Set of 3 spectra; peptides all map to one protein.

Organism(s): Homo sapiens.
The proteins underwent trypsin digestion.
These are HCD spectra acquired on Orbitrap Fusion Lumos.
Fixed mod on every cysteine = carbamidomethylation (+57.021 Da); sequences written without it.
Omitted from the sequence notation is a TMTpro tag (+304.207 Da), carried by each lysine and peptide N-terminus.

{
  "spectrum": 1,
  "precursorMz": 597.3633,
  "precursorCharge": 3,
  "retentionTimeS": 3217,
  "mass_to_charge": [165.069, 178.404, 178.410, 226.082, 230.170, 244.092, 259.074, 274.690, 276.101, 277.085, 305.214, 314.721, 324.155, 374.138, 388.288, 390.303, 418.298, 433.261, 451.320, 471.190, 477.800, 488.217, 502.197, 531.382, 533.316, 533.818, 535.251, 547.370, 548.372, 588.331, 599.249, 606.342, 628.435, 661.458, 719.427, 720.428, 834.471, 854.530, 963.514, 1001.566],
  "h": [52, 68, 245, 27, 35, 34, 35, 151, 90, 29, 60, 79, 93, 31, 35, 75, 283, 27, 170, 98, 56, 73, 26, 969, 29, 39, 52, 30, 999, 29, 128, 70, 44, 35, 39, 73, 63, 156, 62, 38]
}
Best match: ILPPEM[Oxidation]QLPK
Certainty: almost certain, 99%
Could also be: none close
Fragment matches: 451.320 (y1), 548.372 (y2), 274.690 (y2^2+), 661.458 (y3), 418.298 (b1), 531.382 (b2), 628.435 (b3), 854.530 (b5), 1001.566 (b6), 390.303 (a1), 259.074 (internal-EM[Oxidation]-H2O), 276.101 (internal-M[Oxidation]Q), 277.085 (internal-EM[Oxidation]), 324.155 (internal-PPE), 374.138 (internal-PEM[Oxidation]), 471.190 (internal-PPEM[Oxidation]), 502.197 (internal-PEM[Oxidation]Q), 599.249 (internal-PPEM[Oxidation]Q), 305.214 (intact tag)

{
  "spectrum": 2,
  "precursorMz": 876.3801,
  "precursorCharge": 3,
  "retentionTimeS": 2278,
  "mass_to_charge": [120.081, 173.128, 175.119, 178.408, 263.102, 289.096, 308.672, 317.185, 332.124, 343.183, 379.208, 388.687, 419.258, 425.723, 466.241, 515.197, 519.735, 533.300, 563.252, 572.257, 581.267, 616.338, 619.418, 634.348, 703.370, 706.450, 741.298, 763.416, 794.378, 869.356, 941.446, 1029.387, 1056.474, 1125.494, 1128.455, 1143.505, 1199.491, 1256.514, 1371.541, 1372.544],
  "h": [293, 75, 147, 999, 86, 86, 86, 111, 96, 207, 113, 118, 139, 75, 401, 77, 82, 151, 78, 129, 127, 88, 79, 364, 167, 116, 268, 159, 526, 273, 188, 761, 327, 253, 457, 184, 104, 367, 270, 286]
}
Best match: NGGTCFDSLDGAVCQCDSGFR
Certainty: almost certain, 99%
Could also be: none close
Fragment matches: 175.119 (y1), 379.208 (y3), 466.241 (y4), 581.267 (y5), 741.298 (y6), 869.356 (y7), 1029.387 (y8), 515.197 (y8^2+), 1128.455 (y9), 1199.491 (y10), 1256.514 (y11), 1371.541 (y12), 419.258 (b1), 533.300 (b3), 634.348 (b4), 794.378 (b5), 941.446 (b6), 1056.474 (b7), 1143.505 (b8), 563.252 (y5-H2O), 616.338 (b4-H2O), 1125.494 (b8-H2O), 263.102 (internal-FD), 289.096 (internal-CQ), 120.081 (imm(F)), 1372.544 (y12 isotope)

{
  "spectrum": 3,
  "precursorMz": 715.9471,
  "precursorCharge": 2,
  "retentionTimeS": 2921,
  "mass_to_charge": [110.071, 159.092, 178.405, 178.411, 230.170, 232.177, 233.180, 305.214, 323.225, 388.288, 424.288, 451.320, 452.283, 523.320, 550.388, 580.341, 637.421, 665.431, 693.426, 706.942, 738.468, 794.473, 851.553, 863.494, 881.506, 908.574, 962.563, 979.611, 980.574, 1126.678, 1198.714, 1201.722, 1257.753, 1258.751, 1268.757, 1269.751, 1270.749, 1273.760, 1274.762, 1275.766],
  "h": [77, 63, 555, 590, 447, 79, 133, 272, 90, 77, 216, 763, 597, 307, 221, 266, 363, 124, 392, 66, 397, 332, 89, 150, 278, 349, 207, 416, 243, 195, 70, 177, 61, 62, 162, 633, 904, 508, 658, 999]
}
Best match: FAGLTSVK
Certainty: almost certain, 99%
Could also be: none close
Fragment matches: 451.320 (y1), 550.388 (y2), 637.421 (y3), 738.468 (y4), 851.553 (y5), 908.574 (y6), 979.611 (y7), 452.283 (b1), 523.320 (b2), 580.341 (b3), 693.426 (b4), 794.473 (b5), 881.506 (b6), 980.574 (b7), 863.494 (b6-H2O), 962.563 (b7-H2O), 424.288 (a1), 665.431 (a4), 706.942 (parent-H2O^2+), 305.214 (intact tag)

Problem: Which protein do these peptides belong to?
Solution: Protocadherin Fat 1 (FAT1, Q14517).